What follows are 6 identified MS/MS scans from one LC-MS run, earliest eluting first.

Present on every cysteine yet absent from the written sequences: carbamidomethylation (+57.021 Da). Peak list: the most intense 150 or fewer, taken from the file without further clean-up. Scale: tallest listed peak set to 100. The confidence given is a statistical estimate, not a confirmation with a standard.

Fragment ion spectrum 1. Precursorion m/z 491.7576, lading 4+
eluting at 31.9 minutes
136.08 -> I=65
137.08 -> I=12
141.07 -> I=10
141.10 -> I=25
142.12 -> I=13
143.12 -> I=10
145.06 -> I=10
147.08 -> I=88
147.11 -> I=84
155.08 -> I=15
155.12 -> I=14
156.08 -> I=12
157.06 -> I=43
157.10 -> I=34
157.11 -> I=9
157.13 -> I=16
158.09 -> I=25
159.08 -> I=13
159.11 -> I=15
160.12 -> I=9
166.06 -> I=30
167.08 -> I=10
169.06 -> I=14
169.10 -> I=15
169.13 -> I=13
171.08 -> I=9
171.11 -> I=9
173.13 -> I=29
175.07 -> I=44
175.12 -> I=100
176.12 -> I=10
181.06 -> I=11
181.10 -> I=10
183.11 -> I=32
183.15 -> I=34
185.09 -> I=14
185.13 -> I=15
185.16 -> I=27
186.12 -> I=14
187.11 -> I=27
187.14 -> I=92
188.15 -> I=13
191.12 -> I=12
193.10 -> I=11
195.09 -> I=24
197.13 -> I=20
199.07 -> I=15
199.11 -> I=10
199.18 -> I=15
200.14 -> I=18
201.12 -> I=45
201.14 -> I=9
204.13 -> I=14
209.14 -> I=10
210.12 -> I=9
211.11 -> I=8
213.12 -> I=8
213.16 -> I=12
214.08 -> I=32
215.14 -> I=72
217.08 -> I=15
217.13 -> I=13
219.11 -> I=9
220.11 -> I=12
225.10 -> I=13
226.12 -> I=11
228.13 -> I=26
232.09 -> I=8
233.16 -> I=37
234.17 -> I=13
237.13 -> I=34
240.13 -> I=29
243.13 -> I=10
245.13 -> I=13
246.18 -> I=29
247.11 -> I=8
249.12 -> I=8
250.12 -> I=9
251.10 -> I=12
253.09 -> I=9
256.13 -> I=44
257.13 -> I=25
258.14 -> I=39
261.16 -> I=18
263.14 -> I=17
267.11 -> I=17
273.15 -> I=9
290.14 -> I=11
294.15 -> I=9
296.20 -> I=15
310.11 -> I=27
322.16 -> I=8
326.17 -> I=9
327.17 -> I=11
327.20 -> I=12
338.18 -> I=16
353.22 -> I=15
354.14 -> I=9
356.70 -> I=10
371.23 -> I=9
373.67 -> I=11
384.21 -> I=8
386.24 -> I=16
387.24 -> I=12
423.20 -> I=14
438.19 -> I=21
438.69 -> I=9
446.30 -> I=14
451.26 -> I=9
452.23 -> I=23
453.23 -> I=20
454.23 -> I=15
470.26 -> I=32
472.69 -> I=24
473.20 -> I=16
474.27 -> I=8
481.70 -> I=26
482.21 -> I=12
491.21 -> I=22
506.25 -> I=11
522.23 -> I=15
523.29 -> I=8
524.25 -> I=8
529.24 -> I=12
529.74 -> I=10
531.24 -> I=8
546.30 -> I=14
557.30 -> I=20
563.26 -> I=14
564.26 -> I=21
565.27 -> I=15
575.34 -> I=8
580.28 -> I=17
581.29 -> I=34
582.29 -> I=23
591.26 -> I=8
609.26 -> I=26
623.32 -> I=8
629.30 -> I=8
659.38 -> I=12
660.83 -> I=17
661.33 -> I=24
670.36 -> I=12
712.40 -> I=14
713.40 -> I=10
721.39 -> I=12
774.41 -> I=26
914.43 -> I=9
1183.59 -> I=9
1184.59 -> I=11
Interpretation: SSGVTLVHGDLADHESLVK
Certainty: high, 90%
Residues the ladder does not order: V4-V7, G9-D13, S16-L17
Assigned peaks: 147.08 a2; 147.11 y1; 215.14 y4-NH3²⁺; 175.07 b2; 157.06 b2-H2O; 214.08 b3-H2O; 246.18 y2; 660.83 y12²⁺; 446.30 y4; 712.40 y6; 1184.59 y11+i; 713.40 y6+i; 356.70 y6²⁺; 1183.59 y11; 575.34 y5; 232.09 b3

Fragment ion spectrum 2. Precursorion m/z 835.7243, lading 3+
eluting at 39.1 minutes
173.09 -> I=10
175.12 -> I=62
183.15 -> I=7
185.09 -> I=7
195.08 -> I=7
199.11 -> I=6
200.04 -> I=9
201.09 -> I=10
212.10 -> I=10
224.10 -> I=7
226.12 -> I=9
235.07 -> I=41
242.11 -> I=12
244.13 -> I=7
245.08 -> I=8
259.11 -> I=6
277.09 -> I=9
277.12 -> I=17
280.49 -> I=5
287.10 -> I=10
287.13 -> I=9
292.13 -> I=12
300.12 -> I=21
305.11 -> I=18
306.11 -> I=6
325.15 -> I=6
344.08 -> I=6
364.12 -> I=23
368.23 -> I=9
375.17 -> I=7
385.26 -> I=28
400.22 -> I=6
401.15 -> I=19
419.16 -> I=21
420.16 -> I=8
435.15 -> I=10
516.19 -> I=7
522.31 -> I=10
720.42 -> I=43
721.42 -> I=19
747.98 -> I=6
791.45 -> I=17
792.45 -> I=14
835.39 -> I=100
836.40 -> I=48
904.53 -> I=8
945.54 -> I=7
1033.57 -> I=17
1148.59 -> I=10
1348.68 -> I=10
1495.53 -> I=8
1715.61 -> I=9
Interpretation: SM[+15.9949]EAYQTASTAAEDELAPTHPIR
Certainty: very high, 99%
Residues the ladder does not order: S1-M2, Y5-A11, A12-E13, P18-T19, P21-I22
Assigned peaks: 175.12 y1; 720.42 y6; 235.07 b2; 385.26 y3; 364.12 b3; 300.12 b3-CH4SO; 721.42 y6+i; 1033.57 y9; 791.45 y7; 792.45 y7+i; 292.13 internal YQ; 173.09 internal TA; 1348.68 y12; 201.09 internal EA; 1148.59 y10; 522.31 y4; 435.15 b4; 368.23 y3-NH3; 226.12 internal TAA-H2O; 277.09 internal M[+15.9949]E; 245.08 internal ED; 904.53 y8; 244.13 internal TAA; 199.11 internal PT

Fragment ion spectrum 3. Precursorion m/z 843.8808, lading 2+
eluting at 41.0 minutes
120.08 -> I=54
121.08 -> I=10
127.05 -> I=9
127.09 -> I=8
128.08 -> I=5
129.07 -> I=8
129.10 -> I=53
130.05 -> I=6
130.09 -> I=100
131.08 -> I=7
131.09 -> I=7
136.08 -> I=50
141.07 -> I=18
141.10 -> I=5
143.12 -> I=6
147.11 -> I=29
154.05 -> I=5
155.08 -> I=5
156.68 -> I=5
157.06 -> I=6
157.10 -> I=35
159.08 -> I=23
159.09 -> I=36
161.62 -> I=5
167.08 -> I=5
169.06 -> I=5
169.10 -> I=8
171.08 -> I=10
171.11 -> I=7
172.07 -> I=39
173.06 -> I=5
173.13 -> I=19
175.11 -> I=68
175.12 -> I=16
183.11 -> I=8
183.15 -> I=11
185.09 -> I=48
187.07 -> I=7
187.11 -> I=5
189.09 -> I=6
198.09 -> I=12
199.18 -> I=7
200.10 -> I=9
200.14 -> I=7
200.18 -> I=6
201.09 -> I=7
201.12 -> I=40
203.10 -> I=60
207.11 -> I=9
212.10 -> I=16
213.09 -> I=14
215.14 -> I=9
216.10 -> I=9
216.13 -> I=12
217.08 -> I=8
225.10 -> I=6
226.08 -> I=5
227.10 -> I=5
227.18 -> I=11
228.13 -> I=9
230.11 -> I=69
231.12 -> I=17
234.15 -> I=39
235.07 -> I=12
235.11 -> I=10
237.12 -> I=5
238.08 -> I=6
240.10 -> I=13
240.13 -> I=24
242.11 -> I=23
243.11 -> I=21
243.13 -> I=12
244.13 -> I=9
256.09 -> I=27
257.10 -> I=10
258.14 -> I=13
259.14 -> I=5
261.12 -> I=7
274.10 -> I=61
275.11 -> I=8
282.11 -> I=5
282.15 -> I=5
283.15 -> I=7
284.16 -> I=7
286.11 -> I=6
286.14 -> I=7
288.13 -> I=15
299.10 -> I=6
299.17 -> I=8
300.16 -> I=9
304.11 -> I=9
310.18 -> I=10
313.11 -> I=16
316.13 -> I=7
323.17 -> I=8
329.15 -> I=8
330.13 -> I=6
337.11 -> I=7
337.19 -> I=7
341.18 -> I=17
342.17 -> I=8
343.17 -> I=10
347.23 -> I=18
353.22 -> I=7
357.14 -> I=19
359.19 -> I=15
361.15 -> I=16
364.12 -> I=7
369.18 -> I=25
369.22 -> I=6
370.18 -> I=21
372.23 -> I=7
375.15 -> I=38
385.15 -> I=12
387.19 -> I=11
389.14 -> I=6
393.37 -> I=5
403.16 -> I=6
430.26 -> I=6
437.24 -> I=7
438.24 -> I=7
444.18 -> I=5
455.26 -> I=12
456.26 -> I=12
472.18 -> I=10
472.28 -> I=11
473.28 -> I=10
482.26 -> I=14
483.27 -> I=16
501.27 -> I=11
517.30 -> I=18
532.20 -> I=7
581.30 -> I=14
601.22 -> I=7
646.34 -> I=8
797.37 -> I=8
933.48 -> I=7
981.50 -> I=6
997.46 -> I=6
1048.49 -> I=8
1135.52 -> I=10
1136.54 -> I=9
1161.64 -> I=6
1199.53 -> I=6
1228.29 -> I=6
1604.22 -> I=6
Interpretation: TTGDISDTWESM[+15.9949]ISK
Certainty: high, 90%
Residues the ladder does not order: G3-D4, S6-D7, T8-E10, S11-M12
Assigned peaks: 130.09 y1-NH3; 175.11 a2; 274.10 internal TGD; 203.10 b2; 129.10 y1-H2O; 185.09 b2-H2O; 234.15 y2; 375.15 b4; 159.09 imm. W; 147.11 y1; 256.09 internal TGD-H2O; 242.11 b3-H2O; 357.14 b4-H2O; 347.23 y3; 517.30 y5-CH4SO; 581.30 y5; 385.15 internal DTW-H2O; 216.13 y2-H2O; 387.19 internal TGDI; 1135.52 y10-CH4SO; 257.10 internal TGD-H2O+i; 304.11 internal SDT; 275.11 internal TGD+i; 646.34 y6-CH4SO; 1048.49 y9-CH4SO; 131.09 y1-NH3+i; 286.14 internal GDI; 364.12 internal ESM[+15.9949]; 532.20 internal DTWE; 997.46 y8; 286.11 internal SDT-H2O; 1199.53 y10; 403.16 internal DTW; 430.26 y4-CH4SO

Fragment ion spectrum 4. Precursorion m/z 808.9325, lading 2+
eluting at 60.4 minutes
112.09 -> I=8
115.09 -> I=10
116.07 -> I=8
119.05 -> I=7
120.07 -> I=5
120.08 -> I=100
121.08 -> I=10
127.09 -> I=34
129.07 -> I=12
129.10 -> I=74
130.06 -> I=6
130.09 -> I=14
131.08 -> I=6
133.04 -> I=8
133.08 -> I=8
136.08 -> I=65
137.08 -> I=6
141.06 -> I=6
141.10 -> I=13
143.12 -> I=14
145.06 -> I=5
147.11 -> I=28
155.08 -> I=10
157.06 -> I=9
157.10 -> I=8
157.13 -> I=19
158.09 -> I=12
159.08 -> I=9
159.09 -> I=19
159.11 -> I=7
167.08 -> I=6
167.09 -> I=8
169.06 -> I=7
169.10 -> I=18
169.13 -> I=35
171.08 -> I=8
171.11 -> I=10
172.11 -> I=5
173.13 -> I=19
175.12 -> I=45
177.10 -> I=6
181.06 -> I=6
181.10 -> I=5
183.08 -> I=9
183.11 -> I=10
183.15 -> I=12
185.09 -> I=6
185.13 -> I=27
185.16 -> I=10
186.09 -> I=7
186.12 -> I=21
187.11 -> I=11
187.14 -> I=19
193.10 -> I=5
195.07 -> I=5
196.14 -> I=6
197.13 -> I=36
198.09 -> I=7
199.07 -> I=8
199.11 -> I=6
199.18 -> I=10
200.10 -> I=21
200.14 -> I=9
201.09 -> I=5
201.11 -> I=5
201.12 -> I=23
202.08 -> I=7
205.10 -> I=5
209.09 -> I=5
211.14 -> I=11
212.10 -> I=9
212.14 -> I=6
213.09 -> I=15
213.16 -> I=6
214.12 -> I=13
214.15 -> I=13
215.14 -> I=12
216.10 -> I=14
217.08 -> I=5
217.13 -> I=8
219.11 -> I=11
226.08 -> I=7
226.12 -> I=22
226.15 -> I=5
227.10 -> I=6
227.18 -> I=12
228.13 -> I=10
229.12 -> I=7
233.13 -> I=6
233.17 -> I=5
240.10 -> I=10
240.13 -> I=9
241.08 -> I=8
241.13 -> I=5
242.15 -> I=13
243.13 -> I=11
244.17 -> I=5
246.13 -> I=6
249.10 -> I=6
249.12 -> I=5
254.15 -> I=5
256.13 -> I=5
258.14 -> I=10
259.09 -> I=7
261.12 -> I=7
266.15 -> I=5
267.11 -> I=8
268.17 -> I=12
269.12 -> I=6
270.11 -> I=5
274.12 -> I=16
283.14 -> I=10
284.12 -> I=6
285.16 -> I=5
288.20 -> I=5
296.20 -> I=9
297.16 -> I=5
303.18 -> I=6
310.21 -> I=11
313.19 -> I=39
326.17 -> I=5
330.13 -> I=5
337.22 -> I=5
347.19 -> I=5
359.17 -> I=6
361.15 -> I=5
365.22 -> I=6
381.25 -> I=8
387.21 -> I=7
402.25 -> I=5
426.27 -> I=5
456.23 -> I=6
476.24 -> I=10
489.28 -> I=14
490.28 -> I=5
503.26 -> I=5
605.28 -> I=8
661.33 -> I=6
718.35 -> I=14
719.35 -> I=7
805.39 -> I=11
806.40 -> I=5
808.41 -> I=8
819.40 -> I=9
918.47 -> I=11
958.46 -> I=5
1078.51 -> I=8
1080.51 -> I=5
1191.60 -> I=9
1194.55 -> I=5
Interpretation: LAQLLCLSLEEAEK
Certainty: high, 90%
Residues the ladder does not order: L1-A2, A12-E13
Assigned peaks: 129.10 y1-H2O; 313.19 b3; 147.11 y1; 185.13 b2; 157.13 a2; 130.09 y1-NH3; 718.35 y6; 918.47 y8; 805.39 y7; 476.24 y4; 258.14 y2-H2O; 1191.60 y10; 1078.51 y9; 133.04 imm. C(cam); 605.28 y5; 347.19 y3; 806.40 y7+i; 426.27 b4

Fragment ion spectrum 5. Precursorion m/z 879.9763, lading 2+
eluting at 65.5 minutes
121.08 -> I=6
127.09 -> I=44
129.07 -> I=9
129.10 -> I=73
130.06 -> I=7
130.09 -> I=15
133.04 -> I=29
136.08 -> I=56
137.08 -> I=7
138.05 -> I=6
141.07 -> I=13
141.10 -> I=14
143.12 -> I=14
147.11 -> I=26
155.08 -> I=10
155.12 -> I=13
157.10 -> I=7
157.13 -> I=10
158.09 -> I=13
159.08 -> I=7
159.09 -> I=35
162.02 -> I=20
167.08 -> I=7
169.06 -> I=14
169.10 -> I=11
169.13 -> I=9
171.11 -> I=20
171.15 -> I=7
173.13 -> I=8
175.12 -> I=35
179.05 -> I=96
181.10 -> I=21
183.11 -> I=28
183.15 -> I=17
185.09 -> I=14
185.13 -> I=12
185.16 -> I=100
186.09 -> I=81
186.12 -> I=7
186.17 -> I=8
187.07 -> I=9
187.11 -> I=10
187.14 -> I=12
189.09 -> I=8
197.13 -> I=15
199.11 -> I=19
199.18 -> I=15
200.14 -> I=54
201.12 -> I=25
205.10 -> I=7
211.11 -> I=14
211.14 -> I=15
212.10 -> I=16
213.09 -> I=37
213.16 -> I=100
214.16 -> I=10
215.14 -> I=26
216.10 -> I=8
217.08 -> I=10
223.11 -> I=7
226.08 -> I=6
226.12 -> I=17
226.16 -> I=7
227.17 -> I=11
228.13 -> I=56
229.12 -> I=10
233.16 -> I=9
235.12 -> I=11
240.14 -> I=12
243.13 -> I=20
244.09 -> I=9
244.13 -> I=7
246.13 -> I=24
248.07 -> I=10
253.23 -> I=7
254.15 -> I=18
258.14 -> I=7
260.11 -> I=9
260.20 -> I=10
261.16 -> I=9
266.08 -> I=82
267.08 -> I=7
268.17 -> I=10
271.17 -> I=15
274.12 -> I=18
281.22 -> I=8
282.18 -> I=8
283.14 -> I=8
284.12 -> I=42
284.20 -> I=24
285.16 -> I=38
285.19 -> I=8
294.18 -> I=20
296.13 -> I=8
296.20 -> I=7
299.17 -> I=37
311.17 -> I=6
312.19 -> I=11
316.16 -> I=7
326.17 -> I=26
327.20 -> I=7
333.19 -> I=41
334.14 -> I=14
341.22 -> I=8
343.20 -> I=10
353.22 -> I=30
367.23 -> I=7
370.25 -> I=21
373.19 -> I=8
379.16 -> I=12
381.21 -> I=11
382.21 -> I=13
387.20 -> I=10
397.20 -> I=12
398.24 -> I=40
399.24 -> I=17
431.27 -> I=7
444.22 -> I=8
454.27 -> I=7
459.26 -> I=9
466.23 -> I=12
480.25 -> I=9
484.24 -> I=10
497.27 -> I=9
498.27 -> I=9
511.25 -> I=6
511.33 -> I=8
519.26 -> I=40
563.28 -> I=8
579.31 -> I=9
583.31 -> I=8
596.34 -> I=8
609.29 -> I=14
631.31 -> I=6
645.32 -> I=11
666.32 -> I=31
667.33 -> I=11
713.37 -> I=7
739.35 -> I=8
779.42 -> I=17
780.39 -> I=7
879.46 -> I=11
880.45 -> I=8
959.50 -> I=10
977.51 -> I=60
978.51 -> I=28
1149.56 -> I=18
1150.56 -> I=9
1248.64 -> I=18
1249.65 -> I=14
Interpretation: IVANIVGDPTLFGEWK
Certainty: very high, 99%
Residues the ladder does not order: I1-V2, G7-D8, P9-T10, G13-E14
Assigned peaks: 185.16 a2; 213.16 b2; 129.10 y1-H2O; 977.51 y8; 333.19 y2; 519.26 y4; 398.24 b4; 285.16 internal VAN; 299.17 internal ANI; 159.09 imm. W; 666.32 y5; 978.51 y8+i; 147.11 y1; 284.20 b3; 370.25 a4; 294.18 internal PTL-H2O; 1149.56 y10; 1248.64 y11; 779.42 y6; 130.09 y1-NH3; 1249.65 y11+i; 334.14 internal FGE; 381.21 b4-NH3; 312.19 internal PTL; 645.32 internal PTLFGE; 667.33 y5+i; 214.16 b2+i; 959.50 y8-H2O; 1150.56 y10+i; 480.25 y8-H2O²⁺; 459.26 internal PTLF; 186.17 a2+i; 511.33 b5; 444.22 y3-H2O; 327.20 internal NIV; 316.16 y2-NH3

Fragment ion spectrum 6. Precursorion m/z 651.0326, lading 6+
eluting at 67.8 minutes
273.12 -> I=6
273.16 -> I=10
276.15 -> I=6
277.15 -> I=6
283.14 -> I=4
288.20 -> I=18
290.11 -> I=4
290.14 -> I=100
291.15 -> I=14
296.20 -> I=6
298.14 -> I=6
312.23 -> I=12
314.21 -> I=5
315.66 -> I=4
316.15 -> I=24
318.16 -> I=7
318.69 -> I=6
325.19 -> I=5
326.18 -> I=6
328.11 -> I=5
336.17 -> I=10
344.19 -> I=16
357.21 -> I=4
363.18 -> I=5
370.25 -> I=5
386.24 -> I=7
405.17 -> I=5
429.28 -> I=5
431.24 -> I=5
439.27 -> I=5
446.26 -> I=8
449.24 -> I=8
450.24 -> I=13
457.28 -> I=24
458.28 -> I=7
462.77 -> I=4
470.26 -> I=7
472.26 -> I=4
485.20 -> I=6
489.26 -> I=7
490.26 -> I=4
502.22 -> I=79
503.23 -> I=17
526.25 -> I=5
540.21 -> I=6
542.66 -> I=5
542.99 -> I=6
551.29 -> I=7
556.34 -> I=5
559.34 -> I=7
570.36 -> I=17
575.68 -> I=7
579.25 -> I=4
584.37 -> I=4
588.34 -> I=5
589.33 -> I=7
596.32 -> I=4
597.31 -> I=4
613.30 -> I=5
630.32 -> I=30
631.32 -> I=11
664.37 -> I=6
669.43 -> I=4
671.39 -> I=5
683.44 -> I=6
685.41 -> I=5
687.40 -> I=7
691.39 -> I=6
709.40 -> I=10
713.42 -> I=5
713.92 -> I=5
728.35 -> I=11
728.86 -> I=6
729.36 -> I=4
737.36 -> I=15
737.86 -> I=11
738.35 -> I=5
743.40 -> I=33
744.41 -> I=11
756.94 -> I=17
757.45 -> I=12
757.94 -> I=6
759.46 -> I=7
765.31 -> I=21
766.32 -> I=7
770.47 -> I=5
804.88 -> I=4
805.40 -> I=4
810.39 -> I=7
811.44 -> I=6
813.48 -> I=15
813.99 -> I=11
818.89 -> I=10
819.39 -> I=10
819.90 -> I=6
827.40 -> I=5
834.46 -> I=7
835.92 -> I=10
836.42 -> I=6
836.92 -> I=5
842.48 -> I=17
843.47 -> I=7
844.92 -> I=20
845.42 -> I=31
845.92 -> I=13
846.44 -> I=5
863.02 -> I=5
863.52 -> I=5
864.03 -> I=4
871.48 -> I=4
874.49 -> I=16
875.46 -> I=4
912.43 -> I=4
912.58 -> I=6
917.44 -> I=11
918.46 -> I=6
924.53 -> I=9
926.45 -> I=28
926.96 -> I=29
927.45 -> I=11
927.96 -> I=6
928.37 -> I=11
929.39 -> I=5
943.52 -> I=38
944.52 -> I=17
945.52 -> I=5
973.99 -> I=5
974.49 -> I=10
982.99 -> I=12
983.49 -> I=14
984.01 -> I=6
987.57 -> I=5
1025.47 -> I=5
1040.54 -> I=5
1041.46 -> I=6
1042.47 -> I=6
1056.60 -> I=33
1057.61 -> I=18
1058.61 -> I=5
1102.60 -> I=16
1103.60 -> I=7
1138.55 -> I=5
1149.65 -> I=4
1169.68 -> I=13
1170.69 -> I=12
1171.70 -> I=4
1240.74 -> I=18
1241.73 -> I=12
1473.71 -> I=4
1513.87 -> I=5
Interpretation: SKPHTIFLPQHTDADYILVVLSGKAILTVLKPDDR
Certainty: very high, 99%
Residues the ladder does not order: S1-H4, P9-Q10, H11-D15, L18-V19, G23-K24, D34-R35
Assigned peaks: 290.14 y2; 502.22 y4; 943.52 y8; 743.40 y6; 1056.60 y9; 845.42 b15²⁺+i; 630.32 y5; 926.96 b16²⁺+i; 926.45 b16²⁺; 844.92 b15²⁺; 1240.74 y11; 1057.61 y9+i; 756.94 y14²⁺; 503.23 y4+i; 842.48 y7; 944.52 y8+i; 344.19 internal SGKA; 813.48 y15²⁺; 983.49 b17²⁺+i; 291.15 y2+i; 450.24 b4; 1169.68 y10; 845.92 b15²⁺+2i; 1241.73 y11+i; 1170.69 y10+i; 982.99 b17²⁺; 312.23 internal LVV; 813.99 y15²⁺+i; 744.41 y6+i; 917.44 b16-H2O²⁺; 631.32 y5+i; 927.45 b16²⁺+2i; 273.16 internal SGK; 974.49 b17-NH3²⁺; 835.92 b15-H2O²⁺; 336.17 internal PHT; 709.40 internal PHTIFL; 924.53 b8; 318.16 internal PHT-H2O; 575.68 y16³⁺; 551.29 b5; 386.24 internal LSGK; 836.42 b15-H2O²⁺+i; 927.96 b16²⁺+3i; 542.99 y15³⁺+i; 811.44 b7; 277.15 internal YI; 664.37 b6; 296.20 internal LTV-H2O; 485.20 y4-NH3; 273.12 y2-NH3; 276.15 b5²⁺; 863.52 y16²⁺+i; 314.21 internal LTV; 1058.61 y9+2i; 328.11 internal PDD; 363.18 internal PQH; 973.99 b17-H2O²⁺; 613.30 y5-NH3; 405.17 y3; 863.02 y16²⁺; 542.66 y15³⁺; 945.52 y8+2i; 370.25 internal GKAI; 713.42 y13²⁺; 836.92 b15-H2O²⁺+2i; 713.92 y13²⁺+i; 1171.70 y10+2i; 315.66 y5²⁺; 596.32 internal PHTIF; 1149.65 b10; 579.25 internal PQHTD; 357.21 internal VLSG; 472.26 y8²⁺; 462.77 b8²⁺

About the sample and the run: Peptides were generated by digestion with trypsin. Precursors were fragmented using HCD.